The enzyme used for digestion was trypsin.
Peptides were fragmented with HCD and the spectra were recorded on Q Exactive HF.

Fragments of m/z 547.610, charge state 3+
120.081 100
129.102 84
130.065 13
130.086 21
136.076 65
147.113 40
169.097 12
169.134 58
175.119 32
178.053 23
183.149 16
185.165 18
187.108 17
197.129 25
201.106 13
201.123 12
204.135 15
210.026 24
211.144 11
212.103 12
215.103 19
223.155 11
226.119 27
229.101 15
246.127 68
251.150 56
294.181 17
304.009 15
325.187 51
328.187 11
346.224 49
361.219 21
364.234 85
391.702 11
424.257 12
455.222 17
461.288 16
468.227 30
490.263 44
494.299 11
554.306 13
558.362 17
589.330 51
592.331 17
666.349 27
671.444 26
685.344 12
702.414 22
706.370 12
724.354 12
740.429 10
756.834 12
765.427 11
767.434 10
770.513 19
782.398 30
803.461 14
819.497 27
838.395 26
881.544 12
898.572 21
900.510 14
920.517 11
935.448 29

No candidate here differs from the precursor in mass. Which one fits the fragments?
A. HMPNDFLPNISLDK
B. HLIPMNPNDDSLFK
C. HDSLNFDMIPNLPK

Best fit: B
b and y ion matches: 1 for A, 13 for B and 1 for C.

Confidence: almost certain, 99%
Peaks accounted for:
120.08: immonium F
364.23: b3
129.10: y1-H2O
251.15: b2
346.22: b3-H2O
147.11: y1
468.23: y8^2
935.45: y8
838.40: y7
130.09: y1-NH3
294.18: y2
592.33: b5
461.29: b4
204.14: y3^2
706.37: b6
724.35: y6
494.30: y4
223.16: a2
Likely interfering peptide: KVPQVSTPTLVEVSR (3+, m/z 547.32): y1 175.12, y3 361.22, y4 490.26, y5 589.33, y6 702.41, b7 740.43, y7 803.46, y8 900.51